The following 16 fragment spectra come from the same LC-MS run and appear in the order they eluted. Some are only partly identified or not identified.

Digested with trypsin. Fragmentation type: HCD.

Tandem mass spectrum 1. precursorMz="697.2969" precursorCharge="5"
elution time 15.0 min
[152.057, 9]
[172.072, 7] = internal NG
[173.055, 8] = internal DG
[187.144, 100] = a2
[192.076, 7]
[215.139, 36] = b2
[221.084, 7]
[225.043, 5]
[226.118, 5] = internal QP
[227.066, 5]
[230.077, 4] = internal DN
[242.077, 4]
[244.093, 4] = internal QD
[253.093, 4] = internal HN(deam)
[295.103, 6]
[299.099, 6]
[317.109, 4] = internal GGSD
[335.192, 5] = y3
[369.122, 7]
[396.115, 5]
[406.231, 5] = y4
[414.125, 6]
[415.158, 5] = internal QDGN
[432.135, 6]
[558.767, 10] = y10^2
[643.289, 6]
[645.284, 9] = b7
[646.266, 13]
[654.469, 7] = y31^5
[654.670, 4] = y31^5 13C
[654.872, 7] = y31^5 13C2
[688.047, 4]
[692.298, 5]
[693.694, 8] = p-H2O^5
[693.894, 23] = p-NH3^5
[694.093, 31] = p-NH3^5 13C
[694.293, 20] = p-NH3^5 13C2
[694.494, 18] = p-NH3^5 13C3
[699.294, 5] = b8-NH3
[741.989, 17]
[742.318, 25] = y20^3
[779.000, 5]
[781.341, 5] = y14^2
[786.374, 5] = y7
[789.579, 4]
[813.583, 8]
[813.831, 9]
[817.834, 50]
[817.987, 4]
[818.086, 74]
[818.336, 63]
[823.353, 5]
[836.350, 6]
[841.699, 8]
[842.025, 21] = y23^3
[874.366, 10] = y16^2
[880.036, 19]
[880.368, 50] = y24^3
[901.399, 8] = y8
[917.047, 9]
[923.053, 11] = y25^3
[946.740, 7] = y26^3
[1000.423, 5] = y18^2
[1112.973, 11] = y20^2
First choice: TLNGGSDAQDGNQPQHN(deam)GESNEDSKDNHEASTK
Confidence: 75%
Lower-ranked matches: TLN(deam)GGSDAQDGNQPQHNGESNEDSKDNHEASTK (10%)

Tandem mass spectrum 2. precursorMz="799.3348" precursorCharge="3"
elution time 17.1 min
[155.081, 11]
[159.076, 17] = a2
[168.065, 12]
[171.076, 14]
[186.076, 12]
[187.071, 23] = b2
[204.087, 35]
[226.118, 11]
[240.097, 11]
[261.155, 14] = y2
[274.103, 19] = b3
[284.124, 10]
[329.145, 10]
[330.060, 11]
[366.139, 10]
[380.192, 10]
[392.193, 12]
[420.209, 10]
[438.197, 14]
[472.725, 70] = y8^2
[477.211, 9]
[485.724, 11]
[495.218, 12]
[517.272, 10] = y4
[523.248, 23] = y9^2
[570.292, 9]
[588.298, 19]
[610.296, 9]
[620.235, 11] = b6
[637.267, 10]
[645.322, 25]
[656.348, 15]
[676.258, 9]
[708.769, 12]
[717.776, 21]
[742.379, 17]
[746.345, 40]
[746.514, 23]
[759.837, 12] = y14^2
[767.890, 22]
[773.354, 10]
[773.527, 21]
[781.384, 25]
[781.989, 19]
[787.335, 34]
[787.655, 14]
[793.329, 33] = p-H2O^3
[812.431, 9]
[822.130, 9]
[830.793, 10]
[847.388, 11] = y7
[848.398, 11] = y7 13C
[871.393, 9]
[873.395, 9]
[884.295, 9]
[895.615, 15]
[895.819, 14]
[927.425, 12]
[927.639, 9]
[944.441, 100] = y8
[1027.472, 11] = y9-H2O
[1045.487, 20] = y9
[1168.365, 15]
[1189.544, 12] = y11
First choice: GESMNTEESNQGSTPSDQQQNK
Confidence: 99%
Lower-ranked matches: none
PTMs: none; Mass error: -0.2 ppm; Termini: one end was not made by the enzyme; Residues the ladder does not order: G1-E2, M4-T6, S9-Q11, G12-S13, S16-Q18, N21-K22

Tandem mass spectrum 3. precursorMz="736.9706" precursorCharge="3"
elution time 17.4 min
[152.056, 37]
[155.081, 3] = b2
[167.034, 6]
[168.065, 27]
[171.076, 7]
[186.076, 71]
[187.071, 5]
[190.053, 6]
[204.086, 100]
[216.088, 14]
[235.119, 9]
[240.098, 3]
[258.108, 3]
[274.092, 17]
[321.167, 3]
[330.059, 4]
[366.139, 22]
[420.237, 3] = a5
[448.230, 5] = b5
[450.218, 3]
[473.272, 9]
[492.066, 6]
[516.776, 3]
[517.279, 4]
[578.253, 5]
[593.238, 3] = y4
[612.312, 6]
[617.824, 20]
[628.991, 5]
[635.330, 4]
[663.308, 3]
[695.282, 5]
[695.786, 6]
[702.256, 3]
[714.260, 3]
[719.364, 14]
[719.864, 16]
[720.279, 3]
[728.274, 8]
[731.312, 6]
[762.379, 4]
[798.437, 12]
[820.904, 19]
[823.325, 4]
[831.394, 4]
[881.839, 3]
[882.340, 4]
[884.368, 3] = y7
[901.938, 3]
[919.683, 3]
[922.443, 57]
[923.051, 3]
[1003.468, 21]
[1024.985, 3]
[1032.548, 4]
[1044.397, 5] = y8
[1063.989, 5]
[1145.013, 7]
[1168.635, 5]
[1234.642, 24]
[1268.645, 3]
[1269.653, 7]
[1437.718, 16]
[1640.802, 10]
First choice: PGGHVTC(cam)QEGAAC(cam)GPHEEC(cam)R
Confidence: 70%
Lower-ranked matches: anything else (30%)

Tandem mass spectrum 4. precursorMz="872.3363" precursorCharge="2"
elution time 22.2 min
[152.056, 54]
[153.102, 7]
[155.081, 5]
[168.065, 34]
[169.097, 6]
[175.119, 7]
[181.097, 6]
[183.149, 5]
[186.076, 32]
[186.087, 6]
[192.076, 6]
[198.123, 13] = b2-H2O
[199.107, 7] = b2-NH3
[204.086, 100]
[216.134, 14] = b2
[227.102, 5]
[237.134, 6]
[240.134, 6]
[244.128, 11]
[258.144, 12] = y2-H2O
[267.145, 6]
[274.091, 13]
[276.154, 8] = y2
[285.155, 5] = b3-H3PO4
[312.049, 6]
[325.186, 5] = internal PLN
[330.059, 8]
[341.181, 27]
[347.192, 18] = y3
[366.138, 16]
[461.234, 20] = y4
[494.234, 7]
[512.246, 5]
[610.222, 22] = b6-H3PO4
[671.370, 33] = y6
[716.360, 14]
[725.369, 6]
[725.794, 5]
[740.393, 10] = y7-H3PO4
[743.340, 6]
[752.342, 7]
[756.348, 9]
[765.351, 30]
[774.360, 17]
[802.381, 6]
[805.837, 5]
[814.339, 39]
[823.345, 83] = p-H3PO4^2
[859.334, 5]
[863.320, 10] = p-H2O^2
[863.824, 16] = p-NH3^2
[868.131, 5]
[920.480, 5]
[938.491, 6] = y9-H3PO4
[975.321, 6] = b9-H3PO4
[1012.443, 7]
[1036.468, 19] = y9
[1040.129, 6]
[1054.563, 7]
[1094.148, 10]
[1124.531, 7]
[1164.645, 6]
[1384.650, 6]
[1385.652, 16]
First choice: KSS(ph)TGS(ph)PTS(ph)PLNAEK
Confidence: 70%
Lower-ranked matches: KSST(ph)GS(ph)PTS(ph)PLNAEK (10%); KS(ph)STGS(ph)PTS(ph)PLNAEK (10%)

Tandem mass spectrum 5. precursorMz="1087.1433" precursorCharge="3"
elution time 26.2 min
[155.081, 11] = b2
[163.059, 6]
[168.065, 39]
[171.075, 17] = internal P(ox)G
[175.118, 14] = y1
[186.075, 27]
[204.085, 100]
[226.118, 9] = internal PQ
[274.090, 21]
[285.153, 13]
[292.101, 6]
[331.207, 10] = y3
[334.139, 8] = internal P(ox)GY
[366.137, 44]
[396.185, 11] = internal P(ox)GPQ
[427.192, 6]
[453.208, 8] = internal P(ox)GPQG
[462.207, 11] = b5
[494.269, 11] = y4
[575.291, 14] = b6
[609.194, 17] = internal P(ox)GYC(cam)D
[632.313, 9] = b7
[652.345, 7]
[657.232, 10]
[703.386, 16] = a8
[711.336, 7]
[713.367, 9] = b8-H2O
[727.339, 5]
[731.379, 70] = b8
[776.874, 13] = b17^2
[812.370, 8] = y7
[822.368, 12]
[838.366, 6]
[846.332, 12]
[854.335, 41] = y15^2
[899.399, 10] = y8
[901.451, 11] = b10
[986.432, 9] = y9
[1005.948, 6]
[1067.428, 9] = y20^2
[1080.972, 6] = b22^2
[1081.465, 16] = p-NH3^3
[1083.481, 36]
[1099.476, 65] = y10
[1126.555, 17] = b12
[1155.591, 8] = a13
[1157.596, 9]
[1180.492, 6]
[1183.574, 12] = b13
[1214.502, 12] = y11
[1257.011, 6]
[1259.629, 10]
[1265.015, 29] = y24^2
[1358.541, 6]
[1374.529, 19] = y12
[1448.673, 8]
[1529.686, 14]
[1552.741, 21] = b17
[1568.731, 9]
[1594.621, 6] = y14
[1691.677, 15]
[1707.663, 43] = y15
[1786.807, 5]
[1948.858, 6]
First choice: GPP(ox)GHLGVP(ox)GPQGPSGQP(ox)GYC(cam)DP(ox)SSC(cam)SAYGVR
Confidence: 65%
Lower-ranked matches: GP(ox)PGHLGVP(ox)GPQGPSGQP(ox)GYC(cam)DP(ox)SSC(cam)SAYGVR (5%); anything else (30%)

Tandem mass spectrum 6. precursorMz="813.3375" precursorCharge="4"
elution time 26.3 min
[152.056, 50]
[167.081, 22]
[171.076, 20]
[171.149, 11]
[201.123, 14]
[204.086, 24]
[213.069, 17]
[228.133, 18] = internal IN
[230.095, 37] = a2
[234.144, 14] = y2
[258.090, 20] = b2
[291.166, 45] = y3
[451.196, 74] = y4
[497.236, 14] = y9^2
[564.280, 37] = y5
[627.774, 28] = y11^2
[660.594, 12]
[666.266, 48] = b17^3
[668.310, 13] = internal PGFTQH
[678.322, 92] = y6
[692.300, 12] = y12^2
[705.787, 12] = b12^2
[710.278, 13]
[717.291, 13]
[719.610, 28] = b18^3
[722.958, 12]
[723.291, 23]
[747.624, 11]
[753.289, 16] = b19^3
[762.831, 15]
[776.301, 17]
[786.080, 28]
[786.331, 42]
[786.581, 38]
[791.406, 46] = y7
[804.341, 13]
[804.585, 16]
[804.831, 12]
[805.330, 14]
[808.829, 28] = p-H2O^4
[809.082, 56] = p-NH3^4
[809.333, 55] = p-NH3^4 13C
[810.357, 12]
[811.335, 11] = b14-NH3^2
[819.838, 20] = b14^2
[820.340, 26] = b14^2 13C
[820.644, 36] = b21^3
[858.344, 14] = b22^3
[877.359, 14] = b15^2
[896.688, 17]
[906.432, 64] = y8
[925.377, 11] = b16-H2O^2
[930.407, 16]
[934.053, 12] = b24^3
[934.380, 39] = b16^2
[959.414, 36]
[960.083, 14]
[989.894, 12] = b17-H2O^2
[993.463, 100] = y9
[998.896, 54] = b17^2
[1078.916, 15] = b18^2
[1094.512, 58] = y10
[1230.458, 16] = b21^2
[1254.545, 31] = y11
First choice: C(cam)PPGFTQHHTSC(cam)IDN(deam)NEC(cam)TSDINLC(cam)GSK
Confidence: 80%
Lower-ranked matches: C(cam)PPGFTQHHTSC(cam)IDNN(deam)EC(cam)TSDINLC(cam)GSK (15%)

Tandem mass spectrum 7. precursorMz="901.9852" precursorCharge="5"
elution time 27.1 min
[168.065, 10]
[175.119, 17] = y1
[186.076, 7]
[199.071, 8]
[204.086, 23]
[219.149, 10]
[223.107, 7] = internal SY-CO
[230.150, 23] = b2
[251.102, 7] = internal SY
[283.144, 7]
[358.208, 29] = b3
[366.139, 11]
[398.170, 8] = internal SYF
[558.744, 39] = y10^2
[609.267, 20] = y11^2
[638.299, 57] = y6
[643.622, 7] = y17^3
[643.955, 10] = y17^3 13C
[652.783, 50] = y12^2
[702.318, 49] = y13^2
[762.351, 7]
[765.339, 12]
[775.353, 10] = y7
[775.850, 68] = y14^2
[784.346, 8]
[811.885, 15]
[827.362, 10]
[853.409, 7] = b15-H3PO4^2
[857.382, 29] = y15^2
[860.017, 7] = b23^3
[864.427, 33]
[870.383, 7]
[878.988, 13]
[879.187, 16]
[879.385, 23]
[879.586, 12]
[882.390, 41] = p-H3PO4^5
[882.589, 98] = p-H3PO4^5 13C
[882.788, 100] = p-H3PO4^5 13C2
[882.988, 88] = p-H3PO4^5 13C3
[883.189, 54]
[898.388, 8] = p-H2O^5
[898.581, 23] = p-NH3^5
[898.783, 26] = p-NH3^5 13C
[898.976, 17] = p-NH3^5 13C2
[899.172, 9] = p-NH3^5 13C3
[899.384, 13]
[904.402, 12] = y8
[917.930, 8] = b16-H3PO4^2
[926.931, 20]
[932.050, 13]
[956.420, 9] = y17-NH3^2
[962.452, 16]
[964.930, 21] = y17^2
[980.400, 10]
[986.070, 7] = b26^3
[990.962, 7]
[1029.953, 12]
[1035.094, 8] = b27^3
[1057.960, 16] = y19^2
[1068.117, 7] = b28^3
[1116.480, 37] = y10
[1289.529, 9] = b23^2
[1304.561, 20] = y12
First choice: TKQPQEN(deam)T(ph)THVEEVTEAGDSEGEQSYFVSTPDEHPGGHDR
Confidence: 60%
Lower-ranked matches: TKQPQ(deam)ENT(ph)THVEEVTEAGDSEGEQSYFVSTPDEHPGGHDR (15%); anything else (25%)

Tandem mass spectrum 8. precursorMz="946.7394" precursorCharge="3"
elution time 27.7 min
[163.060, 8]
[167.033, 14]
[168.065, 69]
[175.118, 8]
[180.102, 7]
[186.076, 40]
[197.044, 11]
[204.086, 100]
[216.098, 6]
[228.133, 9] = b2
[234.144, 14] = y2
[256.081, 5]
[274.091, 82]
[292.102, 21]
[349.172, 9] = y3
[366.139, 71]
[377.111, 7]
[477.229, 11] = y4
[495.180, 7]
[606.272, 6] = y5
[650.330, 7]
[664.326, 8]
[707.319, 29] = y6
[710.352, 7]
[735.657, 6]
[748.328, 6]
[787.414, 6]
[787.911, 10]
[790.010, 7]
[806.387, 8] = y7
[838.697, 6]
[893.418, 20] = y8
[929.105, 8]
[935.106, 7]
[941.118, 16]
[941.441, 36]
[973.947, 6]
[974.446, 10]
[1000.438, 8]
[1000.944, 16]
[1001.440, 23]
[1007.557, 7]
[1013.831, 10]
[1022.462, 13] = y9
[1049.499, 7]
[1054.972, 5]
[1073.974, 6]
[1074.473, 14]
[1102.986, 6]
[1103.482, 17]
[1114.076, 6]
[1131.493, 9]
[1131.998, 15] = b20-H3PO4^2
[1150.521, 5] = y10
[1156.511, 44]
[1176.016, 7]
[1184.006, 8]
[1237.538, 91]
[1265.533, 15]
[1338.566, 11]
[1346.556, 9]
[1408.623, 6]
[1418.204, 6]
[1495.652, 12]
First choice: VQWKVDNALQS(ph)GNS(ph)QESVTEQDSK with an M+1 precursor
Confidence: 90%
Lower-ranked matches: none
PTMs: phosphorylation on S11 and phosphorylation on S14; Residues the ladder does not order: V1-Q2, W3-S14, S23-K24

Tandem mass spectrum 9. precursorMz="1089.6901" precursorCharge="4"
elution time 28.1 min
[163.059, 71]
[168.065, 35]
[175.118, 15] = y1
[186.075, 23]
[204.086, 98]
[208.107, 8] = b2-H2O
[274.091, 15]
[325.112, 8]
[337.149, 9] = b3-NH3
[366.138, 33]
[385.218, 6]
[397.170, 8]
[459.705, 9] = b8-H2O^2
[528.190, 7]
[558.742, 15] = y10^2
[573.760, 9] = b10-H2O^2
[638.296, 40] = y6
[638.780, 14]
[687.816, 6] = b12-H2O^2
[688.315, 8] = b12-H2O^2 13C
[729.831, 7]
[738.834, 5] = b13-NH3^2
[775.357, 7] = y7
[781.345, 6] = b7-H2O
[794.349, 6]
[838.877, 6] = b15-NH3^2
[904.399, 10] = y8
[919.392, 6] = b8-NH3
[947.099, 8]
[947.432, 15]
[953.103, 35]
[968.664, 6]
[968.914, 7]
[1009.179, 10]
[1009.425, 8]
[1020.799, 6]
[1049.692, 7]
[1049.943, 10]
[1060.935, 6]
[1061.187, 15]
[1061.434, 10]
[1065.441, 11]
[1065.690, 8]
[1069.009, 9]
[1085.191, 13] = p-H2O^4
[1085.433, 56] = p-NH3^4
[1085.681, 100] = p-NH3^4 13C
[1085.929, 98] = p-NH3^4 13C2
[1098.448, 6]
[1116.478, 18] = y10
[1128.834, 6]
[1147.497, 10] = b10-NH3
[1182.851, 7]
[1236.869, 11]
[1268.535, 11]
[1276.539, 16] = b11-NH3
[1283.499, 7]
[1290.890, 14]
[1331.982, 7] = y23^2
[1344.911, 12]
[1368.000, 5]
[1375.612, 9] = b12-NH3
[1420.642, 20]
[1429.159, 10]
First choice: QPQENTTHVEEVTEAGDS(ph)EGEQS(ph)YFVSTPDEHPGGHDR
Confidence: 5%
Lower-ranked matches: QPQENTTHVEEVTEAGDSEGEQSYFVS(ph)T(ph)PDEHPGGHDR (5%); QPQENTTHVEEVTEAGDS(ph)EGEQSYFVST(ph)PDEHPGGHDR (5%); QPQENTTHVEEVTEAGDS(ph)EGEQSYFVS(ph)TPDEHPGGHDR (5%); anything else (80%)

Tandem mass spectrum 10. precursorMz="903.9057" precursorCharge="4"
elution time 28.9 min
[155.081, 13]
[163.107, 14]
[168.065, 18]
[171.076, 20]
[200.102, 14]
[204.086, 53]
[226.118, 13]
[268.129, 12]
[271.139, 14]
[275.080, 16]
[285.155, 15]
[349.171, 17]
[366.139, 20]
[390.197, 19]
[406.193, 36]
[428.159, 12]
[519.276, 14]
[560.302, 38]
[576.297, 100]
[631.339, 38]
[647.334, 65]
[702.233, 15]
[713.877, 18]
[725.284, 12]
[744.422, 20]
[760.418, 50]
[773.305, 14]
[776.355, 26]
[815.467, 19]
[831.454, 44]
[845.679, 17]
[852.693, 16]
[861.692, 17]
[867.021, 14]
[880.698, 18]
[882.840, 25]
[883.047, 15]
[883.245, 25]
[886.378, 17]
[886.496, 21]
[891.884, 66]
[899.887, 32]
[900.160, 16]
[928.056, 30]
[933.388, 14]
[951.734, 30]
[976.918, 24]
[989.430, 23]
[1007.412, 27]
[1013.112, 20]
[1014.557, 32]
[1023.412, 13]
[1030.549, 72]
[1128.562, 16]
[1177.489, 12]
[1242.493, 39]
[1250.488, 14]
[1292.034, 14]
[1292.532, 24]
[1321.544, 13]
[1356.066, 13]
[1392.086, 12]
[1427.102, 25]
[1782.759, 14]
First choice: no reliable match

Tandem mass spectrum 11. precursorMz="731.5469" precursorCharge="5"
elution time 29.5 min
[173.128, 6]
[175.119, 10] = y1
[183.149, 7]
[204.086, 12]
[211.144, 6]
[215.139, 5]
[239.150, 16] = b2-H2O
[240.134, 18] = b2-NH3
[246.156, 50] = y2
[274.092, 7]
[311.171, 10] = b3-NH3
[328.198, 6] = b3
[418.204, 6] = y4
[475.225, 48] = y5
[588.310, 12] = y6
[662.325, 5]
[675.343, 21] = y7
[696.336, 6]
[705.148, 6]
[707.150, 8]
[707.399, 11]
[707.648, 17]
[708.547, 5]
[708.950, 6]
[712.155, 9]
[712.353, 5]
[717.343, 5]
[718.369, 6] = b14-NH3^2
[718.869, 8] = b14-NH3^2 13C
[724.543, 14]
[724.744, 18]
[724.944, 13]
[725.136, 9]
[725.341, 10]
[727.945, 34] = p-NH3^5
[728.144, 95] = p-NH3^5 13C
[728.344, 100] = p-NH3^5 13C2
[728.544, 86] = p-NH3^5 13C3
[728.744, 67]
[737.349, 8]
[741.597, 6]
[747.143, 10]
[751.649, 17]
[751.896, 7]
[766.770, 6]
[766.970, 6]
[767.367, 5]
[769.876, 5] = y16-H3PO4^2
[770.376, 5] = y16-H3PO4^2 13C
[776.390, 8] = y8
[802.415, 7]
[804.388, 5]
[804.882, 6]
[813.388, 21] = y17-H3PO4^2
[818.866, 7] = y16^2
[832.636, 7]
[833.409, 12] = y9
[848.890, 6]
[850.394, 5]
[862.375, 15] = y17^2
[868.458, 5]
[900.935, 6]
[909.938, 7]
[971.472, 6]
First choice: QKAPLASFNHSSALYSNLSGHRGSQT(ph)GTSIGGDAR with an M+1 precursor
Confidence: 40%
Lower-ranked matches: QKAPLASFNHSSALYSNLSGHRGS(ph)QTGTSIGGDAR with an M+1 precursor (35%); QKAPLAS(ph)FN(deam)HSSALYSNLSGHRGSQTGTSIGGDAR (10%); anything else (15%)

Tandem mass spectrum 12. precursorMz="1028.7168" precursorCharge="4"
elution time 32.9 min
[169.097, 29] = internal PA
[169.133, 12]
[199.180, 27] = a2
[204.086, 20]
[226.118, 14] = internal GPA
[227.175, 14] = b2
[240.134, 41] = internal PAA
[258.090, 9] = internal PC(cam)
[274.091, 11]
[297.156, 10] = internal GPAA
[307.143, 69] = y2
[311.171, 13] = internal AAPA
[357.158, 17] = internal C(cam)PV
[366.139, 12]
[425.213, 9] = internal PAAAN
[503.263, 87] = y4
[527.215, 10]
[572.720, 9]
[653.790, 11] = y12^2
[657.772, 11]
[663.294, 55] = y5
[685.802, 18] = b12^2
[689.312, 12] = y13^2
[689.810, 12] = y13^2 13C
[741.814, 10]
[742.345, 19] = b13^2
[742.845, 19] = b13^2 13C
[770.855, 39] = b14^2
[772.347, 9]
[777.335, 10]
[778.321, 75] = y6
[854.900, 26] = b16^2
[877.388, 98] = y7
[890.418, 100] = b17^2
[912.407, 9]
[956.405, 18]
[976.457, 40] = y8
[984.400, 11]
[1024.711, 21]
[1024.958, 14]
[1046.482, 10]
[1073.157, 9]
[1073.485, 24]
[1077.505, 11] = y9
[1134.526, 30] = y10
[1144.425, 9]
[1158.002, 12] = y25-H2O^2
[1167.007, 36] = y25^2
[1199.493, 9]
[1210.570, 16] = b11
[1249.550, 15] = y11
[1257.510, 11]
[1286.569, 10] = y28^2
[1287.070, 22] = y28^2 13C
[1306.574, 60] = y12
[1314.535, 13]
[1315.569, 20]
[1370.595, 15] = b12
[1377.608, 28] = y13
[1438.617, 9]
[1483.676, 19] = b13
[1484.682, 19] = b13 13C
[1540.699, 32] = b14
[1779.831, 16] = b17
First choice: LLPC(cam)LHSAC(cam)SAC(cam)LGPAAPAAANSSGDGGAAGDGTVVDC(cam)PVC(cam)K
Confidence: 90%
Lower-ranked matches: none
PTMs: carbamidomethylation on C4, carbamidomethylation on C9, carbamidomethylation on C12, carbamidomethylation on C38 and carbamidomethylation on C41; Mass error: +1.3 ppm; Residues the ladder does not order: P3-A11, P15-A16, P18-A29, P39-V40, C41-K42

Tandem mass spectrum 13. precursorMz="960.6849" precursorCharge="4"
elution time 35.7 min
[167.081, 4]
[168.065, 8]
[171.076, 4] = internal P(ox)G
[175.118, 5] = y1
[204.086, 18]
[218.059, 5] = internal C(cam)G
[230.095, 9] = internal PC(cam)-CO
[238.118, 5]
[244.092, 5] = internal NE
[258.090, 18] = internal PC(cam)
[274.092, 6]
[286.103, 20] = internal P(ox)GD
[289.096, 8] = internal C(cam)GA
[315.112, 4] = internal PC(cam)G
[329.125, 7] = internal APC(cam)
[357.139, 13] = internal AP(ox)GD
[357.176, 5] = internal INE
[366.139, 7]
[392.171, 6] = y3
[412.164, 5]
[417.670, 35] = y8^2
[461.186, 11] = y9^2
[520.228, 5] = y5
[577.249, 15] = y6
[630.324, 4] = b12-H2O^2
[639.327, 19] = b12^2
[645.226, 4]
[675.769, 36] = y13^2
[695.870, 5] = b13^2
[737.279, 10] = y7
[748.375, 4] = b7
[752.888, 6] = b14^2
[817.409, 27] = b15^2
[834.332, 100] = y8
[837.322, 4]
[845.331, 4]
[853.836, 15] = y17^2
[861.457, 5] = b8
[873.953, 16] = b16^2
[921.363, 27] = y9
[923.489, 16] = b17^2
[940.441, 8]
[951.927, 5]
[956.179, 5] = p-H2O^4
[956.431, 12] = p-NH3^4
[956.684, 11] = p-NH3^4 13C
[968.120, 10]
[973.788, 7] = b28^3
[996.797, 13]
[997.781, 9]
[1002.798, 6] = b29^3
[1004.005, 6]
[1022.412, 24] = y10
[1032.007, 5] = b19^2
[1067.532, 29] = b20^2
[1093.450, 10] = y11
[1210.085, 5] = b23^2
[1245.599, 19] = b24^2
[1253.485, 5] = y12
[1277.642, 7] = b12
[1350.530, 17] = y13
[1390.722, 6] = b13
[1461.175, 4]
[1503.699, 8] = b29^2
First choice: LSAHTHTLSLTDINELVC(cam)GAP(ox)GDAPC(cam)ATSPC(cam)GGAGC(cam)R
Confidence: 70%
Lower-ranked matches: anything else (30%)

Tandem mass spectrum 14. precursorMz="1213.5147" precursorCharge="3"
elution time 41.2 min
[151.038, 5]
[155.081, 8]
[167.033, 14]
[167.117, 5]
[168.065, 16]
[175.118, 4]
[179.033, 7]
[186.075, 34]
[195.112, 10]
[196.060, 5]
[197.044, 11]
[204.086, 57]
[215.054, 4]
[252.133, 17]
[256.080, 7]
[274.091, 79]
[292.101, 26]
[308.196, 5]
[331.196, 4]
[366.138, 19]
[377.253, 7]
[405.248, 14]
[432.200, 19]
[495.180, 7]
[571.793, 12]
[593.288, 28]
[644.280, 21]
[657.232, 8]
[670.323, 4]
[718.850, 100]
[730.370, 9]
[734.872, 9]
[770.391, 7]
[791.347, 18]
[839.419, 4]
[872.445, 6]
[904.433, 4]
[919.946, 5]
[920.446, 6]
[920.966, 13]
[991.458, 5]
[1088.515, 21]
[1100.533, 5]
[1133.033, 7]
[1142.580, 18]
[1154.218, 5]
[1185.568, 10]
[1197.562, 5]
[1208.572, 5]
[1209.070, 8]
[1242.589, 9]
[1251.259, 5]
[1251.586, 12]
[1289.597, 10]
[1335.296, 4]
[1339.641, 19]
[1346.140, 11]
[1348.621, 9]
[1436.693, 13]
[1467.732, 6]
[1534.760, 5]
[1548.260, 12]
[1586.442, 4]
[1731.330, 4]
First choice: none found

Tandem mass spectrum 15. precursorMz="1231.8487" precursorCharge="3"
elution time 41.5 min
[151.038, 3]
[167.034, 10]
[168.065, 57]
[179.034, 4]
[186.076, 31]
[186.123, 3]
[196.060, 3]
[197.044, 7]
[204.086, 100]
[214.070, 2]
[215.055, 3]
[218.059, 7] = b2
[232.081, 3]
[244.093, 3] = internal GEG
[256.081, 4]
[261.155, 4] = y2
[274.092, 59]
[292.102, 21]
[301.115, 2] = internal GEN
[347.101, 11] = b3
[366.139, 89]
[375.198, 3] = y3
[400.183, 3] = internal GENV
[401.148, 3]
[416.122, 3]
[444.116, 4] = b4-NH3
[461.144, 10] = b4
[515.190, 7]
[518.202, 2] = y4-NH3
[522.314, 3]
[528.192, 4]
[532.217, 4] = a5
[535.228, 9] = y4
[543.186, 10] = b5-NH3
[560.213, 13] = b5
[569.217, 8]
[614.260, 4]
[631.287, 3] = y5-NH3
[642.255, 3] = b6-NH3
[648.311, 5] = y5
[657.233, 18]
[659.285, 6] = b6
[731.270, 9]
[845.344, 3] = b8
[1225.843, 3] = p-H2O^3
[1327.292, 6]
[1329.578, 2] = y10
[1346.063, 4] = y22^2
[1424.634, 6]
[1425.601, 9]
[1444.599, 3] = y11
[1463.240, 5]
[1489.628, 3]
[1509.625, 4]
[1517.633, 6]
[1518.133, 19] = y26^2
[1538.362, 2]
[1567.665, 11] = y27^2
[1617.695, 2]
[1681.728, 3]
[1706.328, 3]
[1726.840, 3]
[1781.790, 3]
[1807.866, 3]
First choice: C(cam)GENVVGEGTGC(cam)TAMDQ(deam)VFHVDC(cam)FTC(cam)IIC(cam)NNK
Confidence: 60%
Lower-ranked matches: C(cam)GENVVGEGTGC(cam)TAMDQVFHVDC(cam)FTC(cam)IIC(cam)NNK with an M+1 precursor (10%); anything else (30%)

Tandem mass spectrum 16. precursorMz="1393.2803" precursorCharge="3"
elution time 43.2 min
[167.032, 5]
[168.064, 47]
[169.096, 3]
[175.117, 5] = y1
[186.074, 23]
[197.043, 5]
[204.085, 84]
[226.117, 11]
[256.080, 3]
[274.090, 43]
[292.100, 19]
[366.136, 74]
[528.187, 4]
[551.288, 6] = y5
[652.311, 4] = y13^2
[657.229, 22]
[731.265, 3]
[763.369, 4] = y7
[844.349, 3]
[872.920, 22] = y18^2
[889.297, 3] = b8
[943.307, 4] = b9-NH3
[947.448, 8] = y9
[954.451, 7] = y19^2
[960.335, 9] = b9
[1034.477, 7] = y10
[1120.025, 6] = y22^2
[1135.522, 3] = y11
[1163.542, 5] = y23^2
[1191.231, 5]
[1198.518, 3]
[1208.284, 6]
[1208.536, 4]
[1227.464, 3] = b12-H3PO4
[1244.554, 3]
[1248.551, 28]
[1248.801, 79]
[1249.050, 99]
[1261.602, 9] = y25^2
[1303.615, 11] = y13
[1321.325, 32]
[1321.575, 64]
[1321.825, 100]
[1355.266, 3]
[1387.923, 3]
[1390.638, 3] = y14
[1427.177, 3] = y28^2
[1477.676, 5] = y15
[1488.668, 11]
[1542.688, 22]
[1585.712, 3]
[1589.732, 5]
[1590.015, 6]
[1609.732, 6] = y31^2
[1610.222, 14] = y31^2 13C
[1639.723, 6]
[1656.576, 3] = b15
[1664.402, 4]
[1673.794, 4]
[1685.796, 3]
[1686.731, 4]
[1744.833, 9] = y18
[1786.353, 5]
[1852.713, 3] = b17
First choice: QSS(ph)ASGYQAPST(ph)PSFPVSPAYYPGLSSPATSPSPDSAAFR
Confidence: 20%
Lower-ranked matches: QS(ph)SASGYQAPST(ph)PSFPVSPAYYPGLSSPATSPSPDSAAFR (15%); QSS(ph)ASGYQAPS(ph)TPSFPVSPAYYPGLSSPATSPSPDSAAFR (15%); QS(ph)SASGYQAPS(ph)TPSFPVSPAYYPGLSSPATSPSPDSAAFR (10%); anything else (40%)